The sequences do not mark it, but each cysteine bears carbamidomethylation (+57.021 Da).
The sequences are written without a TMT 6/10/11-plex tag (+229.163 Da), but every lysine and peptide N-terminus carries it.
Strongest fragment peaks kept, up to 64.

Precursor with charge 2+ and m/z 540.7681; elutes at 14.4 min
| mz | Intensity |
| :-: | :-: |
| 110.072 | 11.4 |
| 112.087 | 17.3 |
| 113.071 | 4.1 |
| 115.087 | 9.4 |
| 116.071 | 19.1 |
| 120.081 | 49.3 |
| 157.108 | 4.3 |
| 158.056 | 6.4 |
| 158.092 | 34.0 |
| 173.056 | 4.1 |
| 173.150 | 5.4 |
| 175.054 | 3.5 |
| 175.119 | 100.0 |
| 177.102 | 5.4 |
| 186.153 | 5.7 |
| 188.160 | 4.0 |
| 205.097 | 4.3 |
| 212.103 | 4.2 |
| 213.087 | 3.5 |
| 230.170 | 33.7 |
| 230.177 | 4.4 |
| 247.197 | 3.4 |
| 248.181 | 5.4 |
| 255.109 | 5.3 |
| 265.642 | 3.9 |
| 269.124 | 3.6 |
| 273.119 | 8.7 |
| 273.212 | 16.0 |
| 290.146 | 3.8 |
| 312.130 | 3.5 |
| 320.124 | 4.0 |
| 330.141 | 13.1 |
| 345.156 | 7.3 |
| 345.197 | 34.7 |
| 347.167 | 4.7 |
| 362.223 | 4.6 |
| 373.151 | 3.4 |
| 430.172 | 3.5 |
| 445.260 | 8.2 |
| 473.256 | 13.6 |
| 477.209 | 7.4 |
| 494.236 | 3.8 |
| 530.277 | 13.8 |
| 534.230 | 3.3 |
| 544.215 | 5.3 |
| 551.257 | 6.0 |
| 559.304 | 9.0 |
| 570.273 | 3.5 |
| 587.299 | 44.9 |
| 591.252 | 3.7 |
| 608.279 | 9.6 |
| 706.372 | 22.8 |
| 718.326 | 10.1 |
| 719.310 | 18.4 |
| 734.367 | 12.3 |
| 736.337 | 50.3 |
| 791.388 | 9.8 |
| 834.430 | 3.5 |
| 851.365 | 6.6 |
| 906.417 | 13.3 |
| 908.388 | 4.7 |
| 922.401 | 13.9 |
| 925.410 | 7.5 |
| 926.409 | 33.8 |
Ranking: {"DQGGFGDR": "99%"}
Theoretical neutral mass: 1079.5199 Da | Precursor error: +1.6 ppm | Bonds covered: 7 of 7 | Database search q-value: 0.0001 | Precursor neutral mass: 1079.522 Da
Fragment assignments: 112.087 is imm. R-NH3, 120.081 is imm. F, 157.108 is y1-H2O, 158.092 is y1-NH3, 173.056 is internal GD, 175.119 is y1, 177.102 is internal GF-CO, 205.097 is internal GF, 230.170 is tag ion, 273.119 is y2-NH3, 290.146 is y2, 320.124 is internal FGD, 330.141 is y3-NH3, 345.197 is b1, 347.167 is y3, 445.260 is a2, 473.256 is b2, 477.209 is y4-NH3, 494.236 is y4, 530.277 is b3, 534.230 is y5-NH3, 551.257 is y5, 559.304 is a4, 570.273 is b4-NH3, 587.299 is b4, 591.252 is y6-NH3, 608.279 is y6, 706.372 is a5, 718.326 is y7-H2O, 719.310 is y7-NH3, 734.367 is b5, 736.337 is y7, 791.388 is b6, 906.417 is b7

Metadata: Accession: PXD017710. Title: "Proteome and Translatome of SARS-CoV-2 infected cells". Source species: Homo sapiens. Sample conditions: run type: fraction series; material: cells; fraction: 1. The peptides come from proteins digested with trypsin. Data were collected with HCD fragmentation on Q Exactive HF.